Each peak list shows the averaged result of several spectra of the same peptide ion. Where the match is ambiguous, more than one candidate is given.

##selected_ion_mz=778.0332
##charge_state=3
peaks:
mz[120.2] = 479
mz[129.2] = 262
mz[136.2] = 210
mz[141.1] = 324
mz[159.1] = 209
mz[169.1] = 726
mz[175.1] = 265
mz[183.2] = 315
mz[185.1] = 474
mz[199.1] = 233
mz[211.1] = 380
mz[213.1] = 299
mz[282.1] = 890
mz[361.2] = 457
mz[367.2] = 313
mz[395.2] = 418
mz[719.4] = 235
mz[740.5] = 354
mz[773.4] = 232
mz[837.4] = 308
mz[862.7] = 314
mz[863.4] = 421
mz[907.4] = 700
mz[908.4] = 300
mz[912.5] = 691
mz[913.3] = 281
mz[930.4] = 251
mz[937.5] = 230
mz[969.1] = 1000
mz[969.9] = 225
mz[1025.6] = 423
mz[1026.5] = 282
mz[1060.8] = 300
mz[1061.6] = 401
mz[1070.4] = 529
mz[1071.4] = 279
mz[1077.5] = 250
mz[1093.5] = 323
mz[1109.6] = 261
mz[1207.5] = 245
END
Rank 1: LPAILVC(cam)EN(deam)NHYGMGTAEWR
Estimated probability: 50%
Competing matches: LPAILVC(cam)ENN(deam)HYGMGTAEWR [45%]
Same sequence; the site is what is uncertain.
Peaks accounted for for the first candidate: 136.2 Imm-Y, 159.1 Imm-W, 175.1 y1, 183.2 a2, 211.1 b2, 282.1 b3, 361.2 y2, 395.2 b4, 740.5 y19(3+), 863.4 y14(2+), 907.4 y8, 908.4 y8 isotope, 969.1 y16(2+), 1061.6 y18(2+), 1070.4 y9, 1071.4 y9 isotope, 1207.5 y10

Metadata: Sampled organism(s): Zea mays. How were the ions fragmented? By HCD. Fragments were measured at unit resolution, so match them within 0.5 m/z.